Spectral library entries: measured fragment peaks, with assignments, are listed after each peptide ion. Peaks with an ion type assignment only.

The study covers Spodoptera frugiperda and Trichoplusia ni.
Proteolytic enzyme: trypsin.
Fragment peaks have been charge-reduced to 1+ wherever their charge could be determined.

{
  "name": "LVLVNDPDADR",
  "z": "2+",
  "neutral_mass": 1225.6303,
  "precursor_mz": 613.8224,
  "msms": [[175.12,9,"y1"],[185.17,63,"a2"],[213.16,62,"b2"],[230.08,1,"int. ND"],[287.14,2,"y5^2"],[326.24,19,"b3"],[327.20,3,"int. LVN"],[329.15,2,"int. VND"],[361.18,15,"y3"],[397.32,2,"a4"],[425.31,2,"b4"],[442.23,3,"int. LVND"],[476.21,2,"y4"],[573.26,100,"y5"],[688.29,13,"y6"],[785.31,6,"y7-17"],[802.33,77,"y7"],[901.40,55,"y8"],[997.46,4,"y9-17"],[1014.49,75,"y9"],[1113.55,4,"y10"]]
}
Estimated confidence: 0.99

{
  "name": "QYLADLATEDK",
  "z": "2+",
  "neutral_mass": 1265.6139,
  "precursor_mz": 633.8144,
  "msms": [[129.10,13,"y1-18"],[136.08,14,"Y immonium"],[147.11,7,"y1"],[262.14,26,"y2"],[264.13,52,"a2"],[274.12,12,"b2-18"],[300.16,15,"int. LAD"],[388.19,14,"b3-17"],[391.18,9,"y3"],[459.23,8,"b4-17"],[492.23,35,"y4"],[563.27,44,"y5"],[573.27,12,"b5-18"],[676.35,46,"y6"],[757.38,11,"b7-18"],[791.38,66,"y7"],[862.42,100,"y8"],[975.50,60,"y9"]]
}
Estimated confidence: 0.99

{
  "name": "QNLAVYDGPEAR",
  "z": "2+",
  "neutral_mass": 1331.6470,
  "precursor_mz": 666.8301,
  "msms": [[175.12,5,"y1"],[215.11,1,"a2"],[225.10,14,"b2-18"],[226.08,11,"b2-17"],[228.13,3,"int. NL"],[243.11,27,"b2"],[246.16,11,"y2"],[299.17,3,"int. NLA"],[328.20,1,"a3"],[338.18,9,"b3-18"],[339.17,38,"b3-17"],[356.19,14,"b3"],[409.22,10,"b4-18"],[410.20,31,"b4-17"],[427.23,10,"b4"],[455.22,1,"y4-17"],[472.25,4,"y4"],[508.29,5,"b5-18"],[509.28,4,"b5-17"],[512.25,3,"y5-17"],[526.30,1,"b5"],[529.27,95,"y5"],[644.30,28,"y6"],[786.38,5,"b7-18"],[789.35,1,"y7-18"],[807.36,100,"y7"],[906.43,73,"y8"],[977.47,78,"y9"],[1090.55,39,"y10"],[1204.59,7,"y11"]]
}
Estimated confidence: 0.99

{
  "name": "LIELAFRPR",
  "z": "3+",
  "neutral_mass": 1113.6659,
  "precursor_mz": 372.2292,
  "msms": [[112.09,5,"R-17 immonium"],[120.08,16,"F immonium"],[157.13,10,"int. LA-28"],[175.12,16,"y1"],[185.13,6,"int. LA"],[199.18,44,"a2"],[215.14,40,"int. IE-28"],[225.12,3,"int. IE-18"],[227.18,8,"b2"],[243.13,21,"int. IE"],[254.16,2,"y2-18"],[255.14,8,"y2-17"],[272.17,19,"y2"],[314.17,2,"int. ELA"],[356.22,2,"b3"],[411.25,8,"y3-17"],[558.32,18,"y4-17"],[575.34,9,"y4"],[629.35,30,"y5-17"],[646.38,25,"y5"],[742.44,10,"y6-17"],[759.46,58,"y6"],[870.49,32,"y7-18"],[871.48,6,"y7-17"],[888.50,100,"y7"],[1001.59,53,"y8"]]
}
Estimated confidence: 0.99

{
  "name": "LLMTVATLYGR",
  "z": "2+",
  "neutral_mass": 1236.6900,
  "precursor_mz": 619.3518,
  "msms": [[136.08,59,"Y immonium"],[175.12,15,"y1"],[199.18,51,"a2"],[227.18,53,"b2"],[609.33,18,"y5"],[680.37,77,"y6"],[880.49,100,"y8"],[1011.53,99,"y9"]]
}
Estimated confidence: 0.99

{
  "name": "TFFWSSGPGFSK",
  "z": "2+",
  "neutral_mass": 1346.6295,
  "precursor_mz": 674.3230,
  "msms": [[120.08,21,"F immonium"],[129.10,1,"y1-18"],[147.11,2,"y1"],[155.08,1,"int. GP"],[159.09,9,"W immonium"],[216.13,1,"y2-18"],[221.13,99,"a2"],[234.15,8,"y2"],[249.12,56,"b2"],[267.15,3,"int. FF-28"],[295.15,2,"int. FF"],[302.15,1,"int. PGF"],[306.16,15,"int. FW-28"],[334.16,11,"int. FW"],[378.18,2,"b3-18"],[381.21,4,"y3"],[389.18,3,"int. PGFS"],[396.19,12,"b3"],[421.19,2,"int. FWS"],[438.24,2,"y4"],[517.28,3,"y5-18"],[535.29,25,"y5"],[574.30,2,"y6-18"],[582.27,3,"b4"],[592.31,27,"y6"],[661.33,3,"y7-18"],[679.34,35,"y7"],[748.36,7,"y8-18"],[766.37,100,"y8"],[934.45,5,"y9-18"],[935.43,6,"y9-17"],[952.45,79,"y9"],[1081.51,7,"y10-18"],[1099.52,77,"y10"]]
}
Estimated confidence: 0.99